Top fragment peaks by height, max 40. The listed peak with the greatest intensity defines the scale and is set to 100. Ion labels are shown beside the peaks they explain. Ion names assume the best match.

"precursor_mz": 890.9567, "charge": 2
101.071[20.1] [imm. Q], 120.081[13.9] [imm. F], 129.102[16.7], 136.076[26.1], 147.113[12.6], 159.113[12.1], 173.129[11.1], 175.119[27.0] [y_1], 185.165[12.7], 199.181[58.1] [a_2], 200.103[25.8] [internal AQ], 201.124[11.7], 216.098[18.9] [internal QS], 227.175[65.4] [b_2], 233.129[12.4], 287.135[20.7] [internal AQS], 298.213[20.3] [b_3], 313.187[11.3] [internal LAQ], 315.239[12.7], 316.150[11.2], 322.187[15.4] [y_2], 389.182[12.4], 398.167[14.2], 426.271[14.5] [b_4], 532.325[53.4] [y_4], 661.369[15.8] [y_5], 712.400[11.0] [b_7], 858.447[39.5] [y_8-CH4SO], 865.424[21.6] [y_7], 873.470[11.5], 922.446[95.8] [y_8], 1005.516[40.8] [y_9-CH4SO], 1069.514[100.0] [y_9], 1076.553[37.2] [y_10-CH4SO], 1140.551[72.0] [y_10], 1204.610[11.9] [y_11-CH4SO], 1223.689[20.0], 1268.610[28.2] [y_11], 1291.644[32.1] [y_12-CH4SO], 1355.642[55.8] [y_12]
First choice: LLAQSQAFGGM(+15.99)EPIFR (99%)
PTMs: oxidation on M11
Formula: C80H125N21O23S
Mass error: +0.6 ppm
Matched intensity: 82%
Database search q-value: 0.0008
Observed mass: 1779.899 Da
Stretches of unproven order: G10-M11, P13-I14

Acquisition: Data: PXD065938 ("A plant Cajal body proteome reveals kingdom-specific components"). Sample origin: Nicotiana benthamiana. Experimental condition: material: leaf; extract: streptavidin-enriched biotinylated proteins; treatment: biotin labelling; method: Q Exactive HF, top7; pooled peak list. The enzyme used for digestion was trypsin. Note that fragments of known charge are reported as if singly charged.